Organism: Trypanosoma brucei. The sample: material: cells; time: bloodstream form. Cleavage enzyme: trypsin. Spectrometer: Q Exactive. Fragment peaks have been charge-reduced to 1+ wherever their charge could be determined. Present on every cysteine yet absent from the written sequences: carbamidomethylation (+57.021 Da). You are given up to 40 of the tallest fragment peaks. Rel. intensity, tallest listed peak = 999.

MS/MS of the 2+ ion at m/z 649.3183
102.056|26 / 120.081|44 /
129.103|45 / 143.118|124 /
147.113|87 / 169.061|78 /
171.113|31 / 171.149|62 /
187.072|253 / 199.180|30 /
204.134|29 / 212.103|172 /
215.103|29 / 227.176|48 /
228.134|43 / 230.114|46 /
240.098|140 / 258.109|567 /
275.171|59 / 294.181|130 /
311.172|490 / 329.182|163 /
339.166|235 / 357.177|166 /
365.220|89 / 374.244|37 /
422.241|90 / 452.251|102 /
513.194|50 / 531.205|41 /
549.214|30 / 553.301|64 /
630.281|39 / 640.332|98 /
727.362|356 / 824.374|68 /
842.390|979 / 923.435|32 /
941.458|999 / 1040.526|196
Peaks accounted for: 147.113 = y1 +K; 294.181 = y2 +F; 365.220 = y3 +A; 452.251 = y4 +S; 553.301 = y5 +T; 640.332 = y6 +S; 727.362 = y7 +S; 842.390 = y8 +D; 941.458 = y9 +V; 1040.526 = y10 +V; 187.072 = b2 +EG; 258.109 = b3 +A; 357.177 = b4 +V; 129.103 = y1-18; 824.374 = y8-18; 169.061 = b2-18; 240.098 = b3-18; 339.166 = b4-18; 102.056 = a1; 230.114 = a3; 329.182 = a4; 143.118 = int. AV-28; 171.113 = int. AV; 215.103 = int. VD; 228.134 = int. GAV; 120.081 = immonium F
Proposed peptide: EGAVVDSSTSAFK
Conf.: high, 99%
Modified residues: none
Calculated mass: 1296.6198 Da
Precursor mass error: +1.8 ppm
Bond coverage: 11 of 12
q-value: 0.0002
Order not shown by the fragments: E1-G2